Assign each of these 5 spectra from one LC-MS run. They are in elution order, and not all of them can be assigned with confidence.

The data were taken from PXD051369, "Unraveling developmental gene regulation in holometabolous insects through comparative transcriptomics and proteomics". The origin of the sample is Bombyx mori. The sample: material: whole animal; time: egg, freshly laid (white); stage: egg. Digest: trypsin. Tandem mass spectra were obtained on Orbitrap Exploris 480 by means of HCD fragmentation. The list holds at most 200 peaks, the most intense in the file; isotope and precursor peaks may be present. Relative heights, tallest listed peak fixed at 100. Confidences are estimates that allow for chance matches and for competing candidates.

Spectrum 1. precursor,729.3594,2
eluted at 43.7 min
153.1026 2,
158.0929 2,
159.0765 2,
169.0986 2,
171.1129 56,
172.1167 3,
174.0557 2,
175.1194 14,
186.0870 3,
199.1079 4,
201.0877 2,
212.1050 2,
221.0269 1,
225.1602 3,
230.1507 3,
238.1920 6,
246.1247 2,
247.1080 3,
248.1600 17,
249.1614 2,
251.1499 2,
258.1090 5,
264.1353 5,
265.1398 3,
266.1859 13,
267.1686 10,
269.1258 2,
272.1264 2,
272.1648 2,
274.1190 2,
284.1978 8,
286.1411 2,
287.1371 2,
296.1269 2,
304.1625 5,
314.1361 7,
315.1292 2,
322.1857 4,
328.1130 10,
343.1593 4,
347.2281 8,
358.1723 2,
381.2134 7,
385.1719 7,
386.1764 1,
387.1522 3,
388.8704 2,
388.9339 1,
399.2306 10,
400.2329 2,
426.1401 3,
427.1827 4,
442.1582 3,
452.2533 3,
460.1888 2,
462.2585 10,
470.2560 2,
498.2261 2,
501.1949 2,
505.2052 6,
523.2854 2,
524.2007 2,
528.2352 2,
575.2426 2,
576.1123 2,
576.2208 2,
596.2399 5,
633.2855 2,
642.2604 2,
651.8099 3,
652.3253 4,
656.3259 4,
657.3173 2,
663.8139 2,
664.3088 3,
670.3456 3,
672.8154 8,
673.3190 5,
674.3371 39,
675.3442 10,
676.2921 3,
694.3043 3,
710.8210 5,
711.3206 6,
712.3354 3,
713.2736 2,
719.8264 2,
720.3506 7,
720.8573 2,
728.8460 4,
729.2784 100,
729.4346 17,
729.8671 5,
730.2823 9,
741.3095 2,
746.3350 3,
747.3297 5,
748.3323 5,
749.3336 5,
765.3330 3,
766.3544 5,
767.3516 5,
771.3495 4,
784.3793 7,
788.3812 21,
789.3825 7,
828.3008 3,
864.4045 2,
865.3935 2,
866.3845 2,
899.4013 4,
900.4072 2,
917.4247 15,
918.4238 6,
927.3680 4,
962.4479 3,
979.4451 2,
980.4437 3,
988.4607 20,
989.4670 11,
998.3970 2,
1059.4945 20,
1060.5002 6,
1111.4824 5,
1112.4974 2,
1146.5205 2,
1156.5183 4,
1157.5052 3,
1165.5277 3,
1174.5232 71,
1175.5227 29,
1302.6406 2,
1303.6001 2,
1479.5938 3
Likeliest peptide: [Acetyl]-LKDAAENPDDVTK (toss-up, 55%) / LK[Acetyl]DAAENPDDVTK (long shot, 20%)
Peak annotations for the first candidate: int. AE 201.0877 | int. NP 212.1050 | y(2)-18 230.1507 | y(2) 248.1600 | y(2) iso1 249.1614 | int. DAA 258.1090 | b(2)-18 266.1859 | b(2)-17 267.1686 | int. AAE 272.1264 | b(2) 284.1978 | int. AEN 315.1292 | int. PDD 328.1130 | y(3) 347.2281 | b(3)-18 381.2134 | int. DAAE 387.1522 | b(3) 399.2306 | b(3) iso1 400.2329 | int. PDDV 427.1827 | int. NPDD 442.1582 | b(4)-18 452.2533 | y(4) 462.2585 | b(4) 470.2560 | b(5)-18 523.2854 | y(12)^2+ 651.8099 | b(6)-18 652.3253 | y(6)-18 656.3259 | y(6)-17 657.3173 | b(6) 670.3456 | y(6) 674.3371 | y(6) iso1 675.3442 | precursor-18^2+ 720.3506 | precursor-18^2+ iso1 720.8573 | b(7)-17 767.3516 | y(7)-17 771.3495 | b(7) 784.3793 | y(7) 788.3812 | y(7) iso1 789.3825 | b(8)-17 864.4045 | y(8)-18 899.4013 | y(8)-18 iso1 900.4072 | y(8) 917.4247 | y(8) iso1 918.4238 | b(9)-17 979.4451 | b(9)-17 iso1 980.4437 | y(9) 988.4607 | y(9) iso1 989.4670 | y(10) 1059.4945 | y(10) iso1 1060.5002 | b(10) 1111.4824 | y(11)-18 1156.5183 | y(11)-17 1157.5052 | y(11) 1174.5232 | y(11) iso1 1175.5227 | y(12) 1302.6406

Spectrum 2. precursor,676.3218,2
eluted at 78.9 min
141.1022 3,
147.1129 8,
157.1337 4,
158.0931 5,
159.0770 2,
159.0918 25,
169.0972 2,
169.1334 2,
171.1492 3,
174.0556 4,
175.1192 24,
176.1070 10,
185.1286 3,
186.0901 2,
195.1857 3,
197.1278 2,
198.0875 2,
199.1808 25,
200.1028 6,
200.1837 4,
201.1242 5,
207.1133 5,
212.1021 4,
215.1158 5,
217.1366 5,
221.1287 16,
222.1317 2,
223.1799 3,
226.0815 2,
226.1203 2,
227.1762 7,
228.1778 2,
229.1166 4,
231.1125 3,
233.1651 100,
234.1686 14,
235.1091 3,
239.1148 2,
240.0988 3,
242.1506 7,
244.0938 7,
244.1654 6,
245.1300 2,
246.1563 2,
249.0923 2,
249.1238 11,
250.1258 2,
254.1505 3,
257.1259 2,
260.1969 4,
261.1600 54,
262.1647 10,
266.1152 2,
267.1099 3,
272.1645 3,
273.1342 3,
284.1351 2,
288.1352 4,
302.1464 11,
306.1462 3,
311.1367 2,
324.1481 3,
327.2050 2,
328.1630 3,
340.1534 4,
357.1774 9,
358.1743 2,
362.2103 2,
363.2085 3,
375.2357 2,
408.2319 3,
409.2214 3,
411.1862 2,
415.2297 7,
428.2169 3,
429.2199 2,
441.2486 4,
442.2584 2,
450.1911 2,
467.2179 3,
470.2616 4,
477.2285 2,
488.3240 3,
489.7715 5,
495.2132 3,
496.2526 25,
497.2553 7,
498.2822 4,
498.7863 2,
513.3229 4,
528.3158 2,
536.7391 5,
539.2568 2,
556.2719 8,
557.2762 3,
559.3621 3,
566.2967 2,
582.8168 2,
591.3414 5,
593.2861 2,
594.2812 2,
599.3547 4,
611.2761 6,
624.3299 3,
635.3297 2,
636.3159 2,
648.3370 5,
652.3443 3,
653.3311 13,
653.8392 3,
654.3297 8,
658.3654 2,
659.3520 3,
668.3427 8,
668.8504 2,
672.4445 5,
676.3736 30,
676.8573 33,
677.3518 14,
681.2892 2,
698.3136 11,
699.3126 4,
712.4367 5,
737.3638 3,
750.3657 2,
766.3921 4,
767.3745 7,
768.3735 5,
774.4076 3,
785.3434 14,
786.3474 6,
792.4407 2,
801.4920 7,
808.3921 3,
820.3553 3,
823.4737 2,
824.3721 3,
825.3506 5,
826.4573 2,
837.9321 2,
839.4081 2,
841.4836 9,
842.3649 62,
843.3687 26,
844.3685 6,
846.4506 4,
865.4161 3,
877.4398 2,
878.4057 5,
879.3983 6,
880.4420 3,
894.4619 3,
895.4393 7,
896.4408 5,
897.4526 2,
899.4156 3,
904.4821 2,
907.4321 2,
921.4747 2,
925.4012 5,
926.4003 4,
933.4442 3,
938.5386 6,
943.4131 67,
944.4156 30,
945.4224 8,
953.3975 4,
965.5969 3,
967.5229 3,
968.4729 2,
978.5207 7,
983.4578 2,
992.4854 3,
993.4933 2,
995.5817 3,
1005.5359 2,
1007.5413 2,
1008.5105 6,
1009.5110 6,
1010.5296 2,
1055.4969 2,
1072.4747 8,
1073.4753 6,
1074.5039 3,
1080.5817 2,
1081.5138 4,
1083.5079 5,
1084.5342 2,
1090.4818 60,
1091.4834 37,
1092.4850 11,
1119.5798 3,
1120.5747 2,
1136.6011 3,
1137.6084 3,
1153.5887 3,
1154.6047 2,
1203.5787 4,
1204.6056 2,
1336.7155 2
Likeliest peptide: FLFTGSSDSYAR picked at isotope +1 (near certain, 99%)
Modifications: none
Molecular formula: C61H87N15O20
Peak annotations: y(1)-17 158.0931 | int. TG 159.0770 | y(1) 175.1192 | int. YA-28 207.1133 | int. FT-28 221.1287 | int. FT-28 iso1 222.1317 | int. FT-18 231.1125 | a(2) 233.1651 | a(2) iso1 234.1686 | int. YA 235.1091 | y(2) 246.1563 | int. FT 249.1238 | int. FT iso1 250.1258 | b(2) 261.1600 | b(2) iso1 262.1647 | int. FTG-18 288.1352 | int. FTG 306.1462 | int. LFT 362.2103 | b(3) 408.2319 | y(3) 409.2214 | y(4) 496.2526 | y(4) iso1 497.2553 | y(10)-18^2+ 536.7391 | b(5) 566.2967 | y(11)-18^2+ 593.2861 | y(5) 611.2761 | b(6) 653.3311 | b(6) iso1 654.3297 | y(6)-17 681.2892 | y(6) 698.3136 | y(6) iso1 699.3126 | y(7) 785.3434 | y(7) iso1 786.3474 | y(8) 842.3649 | y(8) iso1 843.3687 | y(8) iso2 844.3685 | y(9)-18 925.4012 | y(9)-18 iso1 926.4003 | y(9) 943.4131 | y(9) iso1 944.4156 | y(9) iso2 945.4224 | y(10)-18 1072.4747 | y(10)-18 iso1 1073.4753 | y(10) 1090.4818 | y(10) iso1 1091.4834 | y(10) iso2 1092.4850

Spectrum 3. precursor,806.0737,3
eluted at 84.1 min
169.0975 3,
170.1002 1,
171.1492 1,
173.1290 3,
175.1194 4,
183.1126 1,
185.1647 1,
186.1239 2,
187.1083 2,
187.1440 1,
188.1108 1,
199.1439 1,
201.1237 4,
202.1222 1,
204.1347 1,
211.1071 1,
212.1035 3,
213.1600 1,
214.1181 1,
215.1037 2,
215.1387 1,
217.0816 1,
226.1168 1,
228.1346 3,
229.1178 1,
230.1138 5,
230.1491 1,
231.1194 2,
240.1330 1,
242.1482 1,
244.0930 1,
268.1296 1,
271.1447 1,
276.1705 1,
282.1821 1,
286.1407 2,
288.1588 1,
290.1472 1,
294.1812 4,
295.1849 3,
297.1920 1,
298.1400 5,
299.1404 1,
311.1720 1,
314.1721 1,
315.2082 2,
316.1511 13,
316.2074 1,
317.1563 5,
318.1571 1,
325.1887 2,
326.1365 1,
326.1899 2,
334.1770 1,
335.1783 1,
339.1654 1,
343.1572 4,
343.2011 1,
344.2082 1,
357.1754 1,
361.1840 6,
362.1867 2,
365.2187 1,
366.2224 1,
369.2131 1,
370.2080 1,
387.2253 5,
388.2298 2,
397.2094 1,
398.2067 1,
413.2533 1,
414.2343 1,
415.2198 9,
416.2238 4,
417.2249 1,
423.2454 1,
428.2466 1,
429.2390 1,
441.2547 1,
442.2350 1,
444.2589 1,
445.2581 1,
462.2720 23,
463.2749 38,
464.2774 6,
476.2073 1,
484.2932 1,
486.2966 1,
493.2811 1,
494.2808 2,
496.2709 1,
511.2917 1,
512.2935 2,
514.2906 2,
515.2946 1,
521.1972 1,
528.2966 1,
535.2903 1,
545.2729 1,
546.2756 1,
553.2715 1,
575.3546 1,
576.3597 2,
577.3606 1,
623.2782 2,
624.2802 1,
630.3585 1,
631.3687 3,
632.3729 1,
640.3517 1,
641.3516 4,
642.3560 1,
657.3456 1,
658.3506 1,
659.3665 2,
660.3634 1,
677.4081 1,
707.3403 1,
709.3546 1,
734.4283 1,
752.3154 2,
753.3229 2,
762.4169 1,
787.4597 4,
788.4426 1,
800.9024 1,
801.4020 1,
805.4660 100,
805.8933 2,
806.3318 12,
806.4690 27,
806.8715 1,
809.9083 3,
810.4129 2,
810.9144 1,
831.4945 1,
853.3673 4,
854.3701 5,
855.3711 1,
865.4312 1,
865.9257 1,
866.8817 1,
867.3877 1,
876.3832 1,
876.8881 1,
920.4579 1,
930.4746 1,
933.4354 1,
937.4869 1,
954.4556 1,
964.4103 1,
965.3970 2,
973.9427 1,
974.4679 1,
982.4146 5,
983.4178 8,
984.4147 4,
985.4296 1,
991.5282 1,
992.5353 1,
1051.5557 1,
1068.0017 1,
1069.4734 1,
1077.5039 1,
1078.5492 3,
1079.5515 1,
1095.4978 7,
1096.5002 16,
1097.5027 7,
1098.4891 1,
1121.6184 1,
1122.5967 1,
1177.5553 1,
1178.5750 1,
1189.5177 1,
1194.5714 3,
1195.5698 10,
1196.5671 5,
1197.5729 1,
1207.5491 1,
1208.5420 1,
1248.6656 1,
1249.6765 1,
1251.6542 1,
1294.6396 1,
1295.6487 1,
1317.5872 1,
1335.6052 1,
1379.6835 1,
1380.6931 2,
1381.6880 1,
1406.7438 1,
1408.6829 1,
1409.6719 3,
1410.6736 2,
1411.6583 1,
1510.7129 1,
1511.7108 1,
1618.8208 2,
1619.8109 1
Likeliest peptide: VQDLNVEPDGTGLSC[Carbamidomethyl]SLADKIK[Carbamidomethyl] (toss-up, 40%)
Peak annotations: y(1)-18 186.1239 | y(1)-17 187.1083 | y(1)-17 iso1 188.1108 | y(1) 204.1347 | b(2)-17 211.1071 | b(2) 228.1346 | b(3)-17 326.1365 | b(3) 343.1572 | y(8)^2+ 496.2709 | b(5)-17 553.2715 | y(5) 631.3687 | y(5) iso1 632.3729 | y(15)-18^2+ 800.9024 | y(15)-17^2+ 801.4020 | y(15)^2+ 809.9083 | y(15)^2+ iso1 810.4129 | y(15)^2+ iso2 810.9144 | y(7) 831.4945 | y(16)-18^2+ 865.4312 | y(16)-18^2+ iso1 865.9257 | y(8) 991.5282 | y(8) iso1 992.5353 | y(9) 1078.5492 | y(9) iso1 1079.5515 | b(12)-18 1207.5491 | b(12)-18 iso1 1208.5420 | y(11) 1248.6656 | y(11) iso1 1249.6765 | y(13) 1406.7438 | b(14)-17 1408.6829 | y(15) 1618.8208 | y(15) iso1 1619.8109

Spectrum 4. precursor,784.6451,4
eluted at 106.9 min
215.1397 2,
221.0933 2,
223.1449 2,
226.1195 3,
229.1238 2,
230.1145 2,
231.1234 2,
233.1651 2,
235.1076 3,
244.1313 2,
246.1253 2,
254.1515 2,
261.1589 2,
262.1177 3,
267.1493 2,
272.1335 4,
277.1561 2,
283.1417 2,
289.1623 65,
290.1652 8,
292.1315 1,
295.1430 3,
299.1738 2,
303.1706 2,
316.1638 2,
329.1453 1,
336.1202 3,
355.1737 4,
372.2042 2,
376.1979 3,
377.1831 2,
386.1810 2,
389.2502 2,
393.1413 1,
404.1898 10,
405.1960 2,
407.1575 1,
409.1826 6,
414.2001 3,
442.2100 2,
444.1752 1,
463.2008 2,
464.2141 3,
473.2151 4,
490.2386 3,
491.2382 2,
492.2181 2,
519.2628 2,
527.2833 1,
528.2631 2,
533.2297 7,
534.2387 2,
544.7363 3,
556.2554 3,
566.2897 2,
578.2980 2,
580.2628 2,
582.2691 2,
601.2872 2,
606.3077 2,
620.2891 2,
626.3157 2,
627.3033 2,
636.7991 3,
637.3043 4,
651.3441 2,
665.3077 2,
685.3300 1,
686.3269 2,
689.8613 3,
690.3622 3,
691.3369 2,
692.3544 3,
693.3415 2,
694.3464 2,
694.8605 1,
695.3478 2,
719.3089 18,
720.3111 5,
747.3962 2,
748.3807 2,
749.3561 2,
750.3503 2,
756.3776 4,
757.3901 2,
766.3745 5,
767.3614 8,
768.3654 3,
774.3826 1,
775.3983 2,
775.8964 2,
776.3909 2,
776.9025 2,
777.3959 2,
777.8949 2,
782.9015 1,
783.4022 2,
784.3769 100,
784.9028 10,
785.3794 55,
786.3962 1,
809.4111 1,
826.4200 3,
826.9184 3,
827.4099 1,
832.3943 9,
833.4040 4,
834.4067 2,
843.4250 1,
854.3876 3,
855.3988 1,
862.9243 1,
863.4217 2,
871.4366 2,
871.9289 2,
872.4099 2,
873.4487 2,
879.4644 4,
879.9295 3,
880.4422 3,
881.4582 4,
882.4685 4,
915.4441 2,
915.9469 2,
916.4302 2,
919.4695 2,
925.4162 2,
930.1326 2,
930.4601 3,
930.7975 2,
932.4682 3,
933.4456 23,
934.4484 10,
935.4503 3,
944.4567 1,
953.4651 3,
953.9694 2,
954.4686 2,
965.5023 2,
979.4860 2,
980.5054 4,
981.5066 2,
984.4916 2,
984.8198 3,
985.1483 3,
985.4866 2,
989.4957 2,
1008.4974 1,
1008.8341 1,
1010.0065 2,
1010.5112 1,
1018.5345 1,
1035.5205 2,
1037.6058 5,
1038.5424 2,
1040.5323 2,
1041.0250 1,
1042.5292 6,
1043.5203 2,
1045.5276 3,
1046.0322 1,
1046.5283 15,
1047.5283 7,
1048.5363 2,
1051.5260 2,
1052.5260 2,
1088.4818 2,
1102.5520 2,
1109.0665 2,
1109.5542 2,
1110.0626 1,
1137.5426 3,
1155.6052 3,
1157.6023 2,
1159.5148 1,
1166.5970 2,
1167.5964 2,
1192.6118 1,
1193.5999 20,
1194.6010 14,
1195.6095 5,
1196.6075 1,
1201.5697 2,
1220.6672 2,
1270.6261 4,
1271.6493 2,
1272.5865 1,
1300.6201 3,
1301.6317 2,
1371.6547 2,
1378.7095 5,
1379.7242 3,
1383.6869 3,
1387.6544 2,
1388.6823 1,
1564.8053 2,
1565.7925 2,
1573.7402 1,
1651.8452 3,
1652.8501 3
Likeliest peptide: IAYGDGVDKHTDLVSWK[Carboxymethyl]FITLWENNR (long shot, 35%)
Peak annotations: y(2)-17 272.1335 | y(2) 289.1623 | y(2) iso1 290.1652 | int. AYG 292.1315 | int. GDGV 329.1453 | int. YGD 336.1202 | y(3)-17 386.1810 | int. YGDG 393.1413 | int. AYGD 407.1575 | b(12)^2+ 636.7991 | b(12)^2+ iso1 637.3043 | y(10)^2+ 689.8613 | y(10)^2+ iso1 690.3622 | b(13)^2+ 693.3415 | y(25)^4+ 756.3776 | y(11)-17^2+ 774.3826 | b(15)-18^2+ 777.3959 | b(15)-18^2+ iso1 777.8949 | y(11)^2+ 782.9015 | y(11)^2+ iso1 783.4022 | b(15)^2+ 786.3962 | y(12)^2+ 826.4200 | y(12)^2+ iso1 826.9184 | y(7)-17 915.4441 | b(9) 919.4695 | y(23)^3+ 930.1326 | y(23)^3+ iso1 930.4601 | y(23)^3+ iso2 930.7975 | y(7) 932.4682 | y(24)^3+ 984.4916 | y(24)^3+ iso1 984.8198 | y(24)^3+ iso2 985.1483 | y(24)^3+ iso3 985.4866 | y(16)^2+ 1040.5323 | y(16)^2+ iso1 1041.0250 | y(8) 1045.5276 | b(19)^2+ 1102.5520 | y(17)^2+ 1109.0665 | y(9) 1192.6118 | y(20)-17^2+ 1271.6493 | b(12) 1272.5865 | y(10) 1378.7095 | y(10) iso1 1379.7242 | y(11) 1564.8053 | y(12) 1651.8452 | y(12) iso1 1652.8501

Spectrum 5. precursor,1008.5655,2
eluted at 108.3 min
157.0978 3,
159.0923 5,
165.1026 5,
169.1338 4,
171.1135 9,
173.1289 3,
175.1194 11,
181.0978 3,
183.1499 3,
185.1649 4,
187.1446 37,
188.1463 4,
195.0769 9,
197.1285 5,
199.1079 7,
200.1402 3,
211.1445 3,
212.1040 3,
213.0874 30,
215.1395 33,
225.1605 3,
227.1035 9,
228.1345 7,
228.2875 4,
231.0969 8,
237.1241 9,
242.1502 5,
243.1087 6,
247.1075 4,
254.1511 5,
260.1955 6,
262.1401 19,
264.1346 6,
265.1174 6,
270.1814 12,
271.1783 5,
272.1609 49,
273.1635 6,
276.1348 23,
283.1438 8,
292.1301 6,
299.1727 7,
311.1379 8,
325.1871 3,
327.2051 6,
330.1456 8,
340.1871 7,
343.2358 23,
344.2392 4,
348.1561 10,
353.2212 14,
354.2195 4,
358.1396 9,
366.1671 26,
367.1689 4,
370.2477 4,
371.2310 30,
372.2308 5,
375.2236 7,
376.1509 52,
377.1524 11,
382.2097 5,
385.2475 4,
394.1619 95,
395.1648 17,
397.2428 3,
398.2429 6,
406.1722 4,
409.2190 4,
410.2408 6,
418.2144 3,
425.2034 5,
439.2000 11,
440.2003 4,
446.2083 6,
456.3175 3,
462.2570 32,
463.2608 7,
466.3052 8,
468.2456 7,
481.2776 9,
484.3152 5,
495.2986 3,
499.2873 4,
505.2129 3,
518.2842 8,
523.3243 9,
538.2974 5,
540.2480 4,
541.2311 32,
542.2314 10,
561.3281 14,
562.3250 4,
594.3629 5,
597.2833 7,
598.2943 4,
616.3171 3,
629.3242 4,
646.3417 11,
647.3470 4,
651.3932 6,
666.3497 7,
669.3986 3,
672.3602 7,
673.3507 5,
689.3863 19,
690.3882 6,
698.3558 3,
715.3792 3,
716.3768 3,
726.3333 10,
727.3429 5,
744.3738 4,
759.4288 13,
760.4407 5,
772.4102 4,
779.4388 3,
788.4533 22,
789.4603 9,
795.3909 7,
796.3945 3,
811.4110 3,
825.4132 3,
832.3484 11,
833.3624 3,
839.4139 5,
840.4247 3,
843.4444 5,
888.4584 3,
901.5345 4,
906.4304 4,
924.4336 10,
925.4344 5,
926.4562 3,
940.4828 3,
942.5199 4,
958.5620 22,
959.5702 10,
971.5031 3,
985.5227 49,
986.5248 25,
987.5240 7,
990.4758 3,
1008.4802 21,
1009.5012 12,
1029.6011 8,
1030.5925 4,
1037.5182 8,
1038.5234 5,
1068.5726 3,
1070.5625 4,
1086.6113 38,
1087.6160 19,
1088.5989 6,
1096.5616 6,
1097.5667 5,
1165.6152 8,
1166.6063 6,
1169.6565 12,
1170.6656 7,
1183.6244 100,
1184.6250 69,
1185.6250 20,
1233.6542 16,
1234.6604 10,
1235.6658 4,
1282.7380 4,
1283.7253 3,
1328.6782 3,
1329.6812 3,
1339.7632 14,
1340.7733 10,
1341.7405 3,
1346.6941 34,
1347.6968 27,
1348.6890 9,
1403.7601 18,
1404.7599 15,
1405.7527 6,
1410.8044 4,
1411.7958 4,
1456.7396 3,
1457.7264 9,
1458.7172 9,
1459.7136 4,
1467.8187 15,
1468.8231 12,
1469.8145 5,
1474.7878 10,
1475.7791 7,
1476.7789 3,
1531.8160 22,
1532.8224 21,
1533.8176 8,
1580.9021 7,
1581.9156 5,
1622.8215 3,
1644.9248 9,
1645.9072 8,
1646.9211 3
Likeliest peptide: TIGVLGAGLM[Oxidation]GAGIVQVSIDK picked at isotope +1 (near certain, 99%)
Modifications: oxidation on M10
Molecular formula: C88H155N23O28S
Peak annotations: a(2) 187.1446 | a(2) iso1 188.1463 | b(2)-18 197.1285 | b(2) 215.1395 | int. LGA 242.1502 | b(3)-18 254.1511 | y(2) 262.1401 | int. IGV 270.1814 | b(3) 272.1609 | b(3) iso1 273.1635 | int. LGAG 299.1727 | int. VQV 327.2051 | a(4) 343.2358 | a(4) iso1 344.2392 | b(4)-18 353.2212 | b(4) 371.2310 | b(4) iso1 372.2308 | y(3) 375.2236 | int. GIVQ 398.2429 | a(5) 456.3175 | y(4) 462.2570 | y(4) iso1 463.2608 | b(5)-18 466.3052 | b(5) 484.3152 | b(6)-18 523.3243 | y(5) 561.3281 | b(7)-18 594.3629 | b(8)-18 651.3932 | b(8) 669.3986 | y(6)-17 672.3602 | y(6) 689.3863 | y(6) iso1 690.3882 | y(7) 788.4533 | y(7) iso1 789.4603 | y(8) 901.5345 | y(9) 958.5620 | y(9) iso1 959.5702 | y(10) 1029.6011 | y(11) 1086.6113 | y(11) iso1 1087.6160 | y(12)-64 1169.6565 | y(12)-64 iso1 1170.6656 | y(12) 1233.6542 | y(12) iso1 1234.6604 | y(12) iso2 1235.6658 | y(13)-64 1282.7380 | y(14)-64 1339.7632 | y(14)-64 iso1 1340.7733 | y(14) 1403.7601 | y(14) iso1 1404.7599 | y(14) iso2 1405.7527 | y(15)-64 1410.8044 | y(15)-64 iso1 1411.7958 | y(16)-64 1467.8187 | y(16)-64 iso1 1468.8231 | y(16)-64 iso2 1469.8145 | y(15) 1474.7878 | y(15) iso1 1475.7791 | y(15) iso2 1476.7789 | y(16) 1531.8160 | y(16) iso1 1532.8224 | y(16) iso2 1533.8176 | y(17)-64 1580.9021 | y(17)-64 iso1 1581.9156 | y(17) 1644.9248